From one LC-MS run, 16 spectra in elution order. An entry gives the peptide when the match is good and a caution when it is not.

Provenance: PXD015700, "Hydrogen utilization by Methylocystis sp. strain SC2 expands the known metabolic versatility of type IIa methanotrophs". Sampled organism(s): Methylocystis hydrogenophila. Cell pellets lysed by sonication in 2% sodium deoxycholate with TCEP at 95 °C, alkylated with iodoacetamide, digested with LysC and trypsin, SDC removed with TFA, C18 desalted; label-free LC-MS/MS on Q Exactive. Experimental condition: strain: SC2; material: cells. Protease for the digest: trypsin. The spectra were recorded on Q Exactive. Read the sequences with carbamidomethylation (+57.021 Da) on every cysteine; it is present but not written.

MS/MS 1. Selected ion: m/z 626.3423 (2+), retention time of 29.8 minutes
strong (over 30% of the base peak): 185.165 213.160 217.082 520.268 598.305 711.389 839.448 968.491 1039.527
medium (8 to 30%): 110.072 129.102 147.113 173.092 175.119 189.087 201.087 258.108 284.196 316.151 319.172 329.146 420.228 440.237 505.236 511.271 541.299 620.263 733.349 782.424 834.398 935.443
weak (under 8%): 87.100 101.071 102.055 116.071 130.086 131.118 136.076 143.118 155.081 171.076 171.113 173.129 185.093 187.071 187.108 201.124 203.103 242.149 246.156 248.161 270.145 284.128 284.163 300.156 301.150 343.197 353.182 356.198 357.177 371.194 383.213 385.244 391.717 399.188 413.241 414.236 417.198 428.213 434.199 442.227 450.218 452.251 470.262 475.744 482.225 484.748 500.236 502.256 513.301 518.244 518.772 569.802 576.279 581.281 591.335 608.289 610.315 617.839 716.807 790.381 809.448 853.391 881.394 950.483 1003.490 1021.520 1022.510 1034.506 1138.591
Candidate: no peptide assigned

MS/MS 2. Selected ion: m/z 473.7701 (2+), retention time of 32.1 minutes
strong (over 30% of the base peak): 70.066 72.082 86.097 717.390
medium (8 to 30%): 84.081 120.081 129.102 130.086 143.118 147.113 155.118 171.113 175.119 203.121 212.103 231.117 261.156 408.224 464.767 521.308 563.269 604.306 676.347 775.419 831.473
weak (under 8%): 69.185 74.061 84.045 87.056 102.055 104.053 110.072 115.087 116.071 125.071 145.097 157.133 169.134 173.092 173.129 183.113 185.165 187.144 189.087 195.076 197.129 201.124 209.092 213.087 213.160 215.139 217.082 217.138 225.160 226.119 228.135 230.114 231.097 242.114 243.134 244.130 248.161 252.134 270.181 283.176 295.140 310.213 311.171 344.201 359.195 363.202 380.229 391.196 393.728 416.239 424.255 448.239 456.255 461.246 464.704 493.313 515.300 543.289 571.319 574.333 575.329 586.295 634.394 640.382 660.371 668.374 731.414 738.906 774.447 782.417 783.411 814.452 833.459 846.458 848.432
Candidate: VAVIDAETK selected as M+1
Confidence in the match: fairly high, 90%
Not ruled out: PNTILFNK - very low, 5%
Explained peaks for the first candidate:
y1	147.113
y2	248.161
y4	448.239
y5	563.269
y6	676.347
y7	775.419
y8	846.458
b2	171.113
b3	270.181
y1-H2O	129.102
y1-NH3	130.086
y3-H2O	359.195
a2	143.118
Imm-V	72.082
Imm-T	74.061
Imm-E-H2O	84.045
Imm-K-NH3	84.081
Imm-L/I	86.097
Imm-E	102.055

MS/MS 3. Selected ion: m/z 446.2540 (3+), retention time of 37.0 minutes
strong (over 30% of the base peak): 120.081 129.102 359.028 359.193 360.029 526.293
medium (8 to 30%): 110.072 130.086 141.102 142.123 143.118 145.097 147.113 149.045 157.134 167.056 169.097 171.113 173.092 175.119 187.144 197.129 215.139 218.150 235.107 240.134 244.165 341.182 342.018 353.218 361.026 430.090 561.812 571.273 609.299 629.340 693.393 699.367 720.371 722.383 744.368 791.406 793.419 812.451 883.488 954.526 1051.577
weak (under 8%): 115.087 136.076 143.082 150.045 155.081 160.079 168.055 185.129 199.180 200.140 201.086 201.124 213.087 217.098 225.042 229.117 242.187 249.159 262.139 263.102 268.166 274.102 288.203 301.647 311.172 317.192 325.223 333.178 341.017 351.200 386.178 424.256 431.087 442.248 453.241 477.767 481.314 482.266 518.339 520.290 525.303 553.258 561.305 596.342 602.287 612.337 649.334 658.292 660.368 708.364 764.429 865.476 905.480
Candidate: ITAPAAVK[Methyl]PDPDK
Confidence in the match: low, 45%
Explained peaks:
y1	147.113
y2	262.139
y3	359.193
y5	571.273
y7	812.451
y8	883.488
y8++	442.248
y9	954.526
y9++	477.767
y10	1051.577
y10++	526.293
y10+++	351.200
y11++	561.812
y12++	612.337
b2	215.139
b6	525.303
y1-H2O	129.102
y1-NH3	130.086
y3-H2O	341.182
y5-H2O	553.258
y8-H2O	865.476
b2-H2O	197.129
b3-H2O	268.166
a2	187.144
int(APA)	240.134
int(APAA)	311.172
int(PAAVK[Methyl])	481.314

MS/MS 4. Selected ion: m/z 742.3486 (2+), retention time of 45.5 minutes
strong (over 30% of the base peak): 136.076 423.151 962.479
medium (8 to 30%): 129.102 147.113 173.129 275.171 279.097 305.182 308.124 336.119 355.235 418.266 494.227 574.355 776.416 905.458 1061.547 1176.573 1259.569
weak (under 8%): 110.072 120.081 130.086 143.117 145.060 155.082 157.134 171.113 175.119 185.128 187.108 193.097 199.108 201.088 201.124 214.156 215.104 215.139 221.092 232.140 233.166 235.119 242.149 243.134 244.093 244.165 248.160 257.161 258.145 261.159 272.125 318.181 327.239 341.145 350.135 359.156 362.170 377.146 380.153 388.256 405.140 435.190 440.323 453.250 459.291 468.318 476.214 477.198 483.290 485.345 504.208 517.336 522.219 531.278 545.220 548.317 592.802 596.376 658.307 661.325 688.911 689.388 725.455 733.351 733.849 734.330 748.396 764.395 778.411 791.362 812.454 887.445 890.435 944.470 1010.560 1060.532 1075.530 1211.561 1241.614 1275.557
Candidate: no peptide assigned

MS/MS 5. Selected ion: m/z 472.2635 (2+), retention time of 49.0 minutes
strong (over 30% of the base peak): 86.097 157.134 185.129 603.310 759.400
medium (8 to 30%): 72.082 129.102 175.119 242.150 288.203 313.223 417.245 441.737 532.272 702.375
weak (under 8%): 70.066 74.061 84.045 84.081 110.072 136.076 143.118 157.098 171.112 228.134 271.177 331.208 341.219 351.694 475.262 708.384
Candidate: no confident match

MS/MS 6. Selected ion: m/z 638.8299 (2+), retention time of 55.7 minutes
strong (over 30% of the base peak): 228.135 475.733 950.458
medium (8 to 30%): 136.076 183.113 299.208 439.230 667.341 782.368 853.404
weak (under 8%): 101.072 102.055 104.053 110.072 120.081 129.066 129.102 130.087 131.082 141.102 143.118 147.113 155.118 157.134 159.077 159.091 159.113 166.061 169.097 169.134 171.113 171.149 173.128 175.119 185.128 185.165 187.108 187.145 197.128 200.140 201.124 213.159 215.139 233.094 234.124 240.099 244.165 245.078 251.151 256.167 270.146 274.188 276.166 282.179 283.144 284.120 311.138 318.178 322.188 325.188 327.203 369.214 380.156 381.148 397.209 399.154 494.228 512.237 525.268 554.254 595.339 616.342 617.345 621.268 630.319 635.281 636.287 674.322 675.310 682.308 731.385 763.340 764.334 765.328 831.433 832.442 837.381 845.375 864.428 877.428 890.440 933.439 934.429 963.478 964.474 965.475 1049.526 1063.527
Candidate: AGVVPAN[Deamidated]IDYTR
Confidence in the match: high, 99%
Explained peaks:
y1	175.119
y2	276.166
y3	439.230
y4	554.254
y5	667.341
y6	782.368
y7	853.404
y8	950.458
y8++	475.733
y9	1049.526
y9++	525.268
b2	129.066
b3	228.135
b4	327.203
y8-NH3	933.439
a2	101.072
a3	200.140
a4	299.208
p-NH3++	630.319
int(PA-CO)	141.102
int(PA)	169.097
int(VP-CO)	169.134
int(VP)	197.128
int(GVV)	256.167
int(PAN[Deamidated]I)	397.209
int(PAN[Deamidated]ID)	512.237
Imm-Y	136.076

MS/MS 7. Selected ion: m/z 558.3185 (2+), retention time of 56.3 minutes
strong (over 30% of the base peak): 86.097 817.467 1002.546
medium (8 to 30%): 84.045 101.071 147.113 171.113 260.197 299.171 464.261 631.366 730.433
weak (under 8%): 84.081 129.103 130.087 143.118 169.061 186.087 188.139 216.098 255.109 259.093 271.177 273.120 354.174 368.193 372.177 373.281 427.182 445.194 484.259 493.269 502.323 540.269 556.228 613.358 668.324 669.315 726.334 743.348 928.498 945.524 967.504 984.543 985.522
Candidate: unknown

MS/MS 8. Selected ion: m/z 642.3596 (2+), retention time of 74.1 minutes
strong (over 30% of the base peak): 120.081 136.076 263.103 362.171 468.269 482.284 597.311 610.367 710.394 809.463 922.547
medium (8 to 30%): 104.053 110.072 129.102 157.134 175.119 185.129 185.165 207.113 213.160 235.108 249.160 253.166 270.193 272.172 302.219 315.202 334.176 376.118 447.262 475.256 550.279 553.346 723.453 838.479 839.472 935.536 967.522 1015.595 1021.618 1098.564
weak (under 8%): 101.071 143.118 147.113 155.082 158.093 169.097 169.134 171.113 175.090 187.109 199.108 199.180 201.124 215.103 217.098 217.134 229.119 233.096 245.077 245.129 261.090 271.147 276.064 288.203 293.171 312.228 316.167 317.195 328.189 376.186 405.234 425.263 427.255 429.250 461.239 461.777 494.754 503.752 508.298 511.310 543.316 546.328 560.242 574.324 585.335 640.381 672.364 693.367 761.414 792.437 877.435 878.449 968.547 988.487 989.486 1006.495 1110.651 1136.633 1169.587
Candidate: FSLPPTPSPALR selected as M+1
Confidence in the match: medium, 75%
Explained peaks:
y1	175.119
y2	288.203
y6	640.381
y8	838.479
y9	935.536
y9++	468.269
b2	235.108
y1-NH3	158.093
y2-H2O	270.193
b2-H2O	217.098
a2	207.113
Imm-F	120.081

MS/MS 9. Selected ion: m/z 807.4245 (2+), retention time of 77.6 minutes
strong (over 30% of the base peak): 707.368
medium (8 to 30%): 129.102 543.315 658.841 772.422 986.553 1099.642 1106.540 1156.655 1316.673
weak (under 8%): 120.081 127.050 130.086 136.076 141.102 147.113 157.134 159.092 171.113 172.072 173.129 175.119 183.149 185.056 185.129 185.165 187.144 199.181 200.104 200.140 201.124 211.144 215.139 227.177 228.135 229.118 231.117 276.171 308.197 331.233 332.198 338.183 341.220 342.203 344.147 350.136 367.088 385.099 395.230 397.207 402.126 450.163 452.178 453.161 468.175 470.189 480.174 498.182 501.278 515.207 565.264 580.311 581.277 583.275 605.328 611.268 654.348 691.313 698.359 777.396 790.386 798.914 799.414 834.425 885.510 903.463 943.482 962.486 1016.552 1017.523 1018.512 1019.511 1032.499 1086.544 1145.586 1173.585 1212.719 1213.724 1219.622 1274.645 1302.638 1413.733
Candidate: GNN[Deamidated]DLLTLTQPDAIK
Confidence in the match: medium, 75%
Not ruled out: GN[Deamidated]NDLLTLTQPDAIK - very low, 20%
Explained peaks for the first candidate:
y1	147.113
y3	331.233
y5	543.315
y7	772.422
y8	885.510
y9	986.553
y10	1099.642
y11	1212.719
b2	172.072
b4	402.126
b5	515.207
b9	943.482
y1-H2O	129.102
y1-NH3	130.086
y6-NH3	654.348
b4-NH3	385.099
b5-NH3	498.182
b6-NH3	611.268
p-NH3++	798.914
int(DLL)	342.203
int(N[Deamidated]DL)	344.147
int(PDAI)	397.207
p-NH3++ 13C	799.414
y11 13C	1213.724

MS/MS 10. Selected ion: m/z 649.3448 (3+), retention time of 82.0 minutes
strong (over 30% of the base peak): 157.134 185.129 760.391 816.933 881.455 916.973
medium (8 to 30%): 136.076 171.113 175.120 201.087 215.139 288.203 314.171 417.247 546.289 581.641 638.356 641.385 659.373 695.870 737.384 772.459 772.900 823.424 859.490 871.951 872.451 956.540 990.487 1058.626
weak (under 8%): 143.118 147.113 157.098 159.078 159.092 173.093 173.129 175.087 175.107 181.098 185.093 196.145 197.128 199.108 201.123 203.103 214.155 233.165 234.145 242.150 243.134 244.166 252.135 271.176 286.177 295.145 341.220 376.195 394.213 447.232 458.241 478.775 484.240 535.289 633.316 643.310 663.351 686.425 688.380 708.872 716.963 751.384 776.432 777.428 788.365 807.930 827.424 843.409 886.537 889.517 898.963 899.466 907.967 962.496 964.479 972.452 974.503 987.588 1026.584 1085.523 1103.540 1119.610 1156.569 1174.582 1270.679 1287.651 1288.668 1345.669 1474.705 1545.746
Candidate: no confident match

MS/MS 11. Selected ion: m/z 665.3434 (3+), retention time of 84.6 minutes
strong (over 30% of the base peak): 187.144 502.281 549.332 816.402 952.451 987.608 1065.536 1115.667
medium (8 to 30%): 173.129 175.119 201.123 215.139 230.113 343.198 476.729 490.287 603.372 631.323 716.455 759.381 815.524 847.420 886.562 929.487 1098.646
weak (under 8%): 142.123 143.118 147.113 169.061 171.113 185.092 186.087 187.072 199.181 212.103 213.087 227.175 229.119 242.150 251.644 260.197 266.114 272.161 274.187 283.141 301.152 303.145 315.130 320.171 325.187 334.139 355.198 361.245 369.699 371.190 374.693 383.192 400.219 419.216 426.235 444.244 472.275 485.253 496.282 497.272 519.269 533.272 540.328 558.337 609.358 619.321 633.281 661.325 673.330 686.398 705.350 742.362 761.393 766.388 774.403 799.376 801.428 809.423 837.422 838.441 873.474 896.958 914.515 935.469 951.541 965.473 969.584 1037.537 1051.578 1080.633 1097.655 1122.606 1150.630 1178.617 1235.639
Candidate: no confident match

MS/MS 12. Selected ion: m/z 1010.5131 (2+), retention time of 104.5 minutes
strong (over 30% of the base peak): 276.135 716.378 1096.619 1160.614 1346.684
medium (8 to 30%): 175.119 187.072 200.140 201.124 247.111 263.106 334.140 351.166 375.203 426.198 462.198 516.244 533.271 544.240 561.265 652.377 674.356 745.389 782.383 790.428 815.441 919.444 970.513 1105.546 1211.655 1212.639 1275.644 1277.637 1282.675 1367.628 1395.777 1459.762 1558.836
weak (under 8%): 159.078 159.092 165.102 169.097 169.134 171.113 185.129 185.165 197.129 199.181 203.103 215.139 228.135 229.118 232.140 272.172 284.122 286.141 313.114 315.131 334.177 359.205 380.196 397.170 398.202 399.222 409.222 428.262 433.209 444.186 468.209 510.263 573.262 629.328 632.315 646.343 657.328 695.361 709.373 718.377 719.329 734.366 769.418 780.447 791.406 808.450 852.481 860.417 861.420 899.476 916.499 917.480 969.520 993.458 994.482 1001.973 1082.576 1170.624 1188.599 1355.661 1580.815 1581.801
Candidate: no confident match

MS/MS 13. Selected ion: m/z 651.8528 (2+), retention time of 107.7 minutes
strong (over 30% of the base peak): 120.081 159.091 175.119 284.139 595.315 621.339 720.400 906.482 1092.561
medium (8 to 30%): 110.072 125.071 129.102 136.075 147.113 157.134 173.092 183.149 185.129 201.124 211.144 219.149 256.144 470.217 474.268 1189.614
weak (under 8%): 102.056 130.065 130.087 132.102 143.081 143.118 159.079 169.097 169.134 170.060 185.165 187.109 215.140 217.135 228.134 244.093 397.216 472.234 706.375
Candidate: no confident match

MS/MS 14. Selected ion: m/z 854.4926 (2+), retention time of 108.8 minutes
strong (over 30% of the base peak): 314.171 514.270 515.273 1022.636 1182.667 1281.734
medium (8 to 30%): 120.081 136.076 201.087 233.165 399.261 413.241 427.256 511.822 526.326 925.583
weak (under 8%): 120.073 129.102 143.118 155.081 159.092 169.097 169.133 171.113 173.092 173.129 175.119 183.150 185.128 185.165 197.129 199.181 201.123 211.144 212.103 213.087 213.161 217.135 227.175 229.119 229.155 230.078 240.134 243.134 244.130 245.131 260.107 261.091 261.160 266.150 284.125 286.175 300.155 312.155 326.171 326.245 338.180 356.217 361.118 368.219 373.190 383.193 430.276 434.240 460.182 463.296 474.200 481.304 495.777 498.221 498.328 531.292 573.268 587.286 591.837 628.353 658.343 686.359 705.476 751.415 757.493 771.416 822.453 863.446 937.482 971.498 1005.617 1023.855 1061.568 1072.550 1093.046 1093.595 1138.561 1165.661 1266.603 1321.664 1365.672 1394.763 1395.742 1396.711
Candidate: AELIVCPPATLIAVAR[Methyl]
Confidence in the match: very low, 30%
Explained peaks:
y4	430.276
y7	757.493
y9	925.583
y9++	463.296
y10	1022.636
y10++	511.822
y11	1182.667
y11++	591.837
y12	1281.734
b2	201.087
b3	314.171
b4	427.256
b5	526.326
b6	686.359
y10-NH3	1005.617
a2	173.092
a3	286.175
a4	399.261
a5	498.328
int(AV-CO)	143.118
int(PA)	169.097
int(AV)	171.113
int(IA)	185.128
int(IV-CO)	185.165
int(LI-CO)	199.181
int(IV)	213.161
int(LI)	227.175
int(EL)	243.134
int(VC)	260.107
int(PPA)	266.150
int(LIV)	326.245
int(ELI)	356.217
int(IVC)	373.190

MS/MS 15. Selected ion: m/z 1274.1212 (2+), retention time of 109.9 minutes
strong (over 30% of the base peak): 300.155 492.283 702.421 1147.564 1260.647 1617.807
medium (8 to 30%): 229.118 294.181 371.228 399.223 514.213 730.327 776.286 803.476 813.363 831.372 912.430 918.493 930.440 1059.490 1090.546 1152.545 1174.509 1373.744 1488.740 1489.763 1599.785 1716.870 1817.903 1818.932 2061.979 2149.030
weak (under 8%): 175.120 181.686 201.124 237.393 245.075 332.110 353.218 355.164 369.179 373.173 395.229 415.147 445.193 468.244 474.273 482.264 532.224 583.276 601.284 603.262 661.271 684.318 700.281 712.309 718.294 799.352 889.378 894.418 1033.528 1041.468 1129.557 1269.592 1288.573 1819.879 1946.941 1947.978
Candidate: LDAVSDETVEDILAGDDTPLP[Oxidation]AFK
Confidence in the match: very low, 35%
Not ruled out: LDAVSDETVEDILAGDDTP[Oxidation]LPAFK - very low, 35%
Explained peaks for the first candidate:
y2	294.181
y11	1147.564
y12	1260.647
y13	1373.744
y15	1617.807
y16	1716.870
y17	1817.903
y18	1946.941
y19	2061.979
y20	2149.030
b2	229.118
b3	300.155
b4	399.223
b6	601.284
b7	730.327
b8	831.372
b9	930.440
b10	1059.490
b11	1174.509
y11-H2O	1129.557
y15-H2O	1599.785
b5-H2O	468.244
b6-H2O	583.276
b7-H2O	712.309
b8-H2O	813.363
b9-H2O	912.430
b10-H2O	1041.468
b12-H2O	1269.592
a2	201.124
a4	371.228
int(DE)	245.075
int(SDE)	332.110
int(DAVS)	373.173
int(PLP[Oxidation]A)	395.229
int(DETV)	445.193

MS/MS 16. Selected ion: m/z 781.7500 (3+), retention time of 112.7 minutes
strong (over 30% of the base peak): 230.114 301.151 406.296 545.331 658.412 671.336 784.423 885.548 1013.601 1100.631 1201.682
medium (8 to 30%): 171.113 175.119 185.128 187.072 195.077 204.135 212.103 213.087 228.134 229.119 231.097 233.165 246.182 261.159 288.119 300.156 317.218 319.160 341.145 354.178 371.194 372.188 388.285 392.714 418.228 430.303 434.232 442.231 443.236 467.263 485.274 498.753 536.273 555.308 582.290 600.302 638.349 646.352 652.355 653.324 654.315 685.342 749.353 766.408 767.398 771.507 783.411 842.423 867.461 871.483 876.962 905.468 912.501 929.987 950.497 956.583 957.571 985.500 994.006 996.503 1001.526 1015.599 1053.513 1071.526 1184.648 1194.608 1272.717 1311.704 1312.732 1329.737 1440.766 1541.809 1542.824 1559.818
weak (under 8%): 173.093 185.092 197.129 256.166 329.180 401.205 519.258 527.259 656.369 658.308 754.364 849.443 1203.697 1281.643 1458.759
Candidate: no confident match